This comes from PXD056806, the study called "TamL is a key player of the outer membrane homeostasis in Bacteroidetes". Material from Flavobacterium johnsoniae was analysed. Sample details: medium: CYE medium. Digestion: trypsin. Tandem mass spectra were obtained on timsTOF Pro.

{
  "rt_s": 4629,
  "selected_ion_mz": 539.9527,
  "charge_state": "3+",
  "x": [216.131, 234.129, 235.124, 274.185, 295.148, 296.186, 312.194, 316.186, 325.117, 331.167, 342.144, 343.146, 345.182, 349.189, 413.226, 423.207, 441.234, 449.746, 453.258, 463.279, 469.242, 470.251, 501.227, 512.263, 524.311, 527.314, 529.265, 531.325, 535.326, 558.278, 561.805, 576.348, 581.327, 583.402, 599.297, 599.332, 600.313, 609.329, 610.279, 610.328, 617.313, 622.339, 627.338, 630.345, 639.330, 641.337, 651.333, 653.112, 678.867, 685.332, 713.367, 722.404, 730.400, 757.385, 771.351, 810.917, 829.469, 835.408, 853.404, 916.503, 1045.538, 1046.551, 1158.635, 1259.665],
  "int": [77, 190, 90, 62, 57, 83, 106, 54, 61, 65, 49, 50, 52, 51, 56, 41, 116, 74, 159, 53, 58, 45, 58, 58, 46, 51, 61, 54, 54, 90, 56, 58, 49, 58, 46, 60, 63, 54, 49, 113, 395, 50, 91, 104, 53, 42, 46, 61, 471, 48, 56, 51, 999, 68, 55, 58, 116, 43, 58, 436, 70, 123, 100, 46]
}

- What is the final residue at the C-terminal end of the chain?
  Arginine, written R.

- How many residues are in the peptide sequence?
  14 amino acid residues.

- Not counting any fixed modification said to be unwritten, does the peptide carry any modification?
  Nope.

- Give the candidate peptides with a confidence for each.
  NFPTLESVLGFTHR (almost certain)

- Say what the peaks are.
  413.226 y3, 617.313 y5, 730.400 y6, 829.469 y7, 916.503 y8, 1045.538 y9, 1158.635 y10, 1259.665 y11, 630.345 y11^2, 678.867 y12^2, 295.148 y2-17, 599.297 y5-18, 713.367 y6-17, 449.746 y8-18^2, 342.144 b3-17, 685.332 b6-17, 312.194 int(PTL), 441.234 int(PTLE), 627.338 int(PTLESV)

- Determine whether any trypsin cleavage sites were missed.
  No, none.

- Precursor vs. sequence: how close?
  The m/z should be 539.9510 in theory, so the error is +3.2 ppm.

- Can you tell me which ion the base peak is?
  Peak m/z 730.400 -> y6: the last 6 residues (LGFTHR), charge 1+.

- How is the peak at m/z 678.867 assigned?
  The peak at m/z 678.867 is the ion y12^2, which here means the last 12 residues (PTLESVLGFTHR), charge 2+.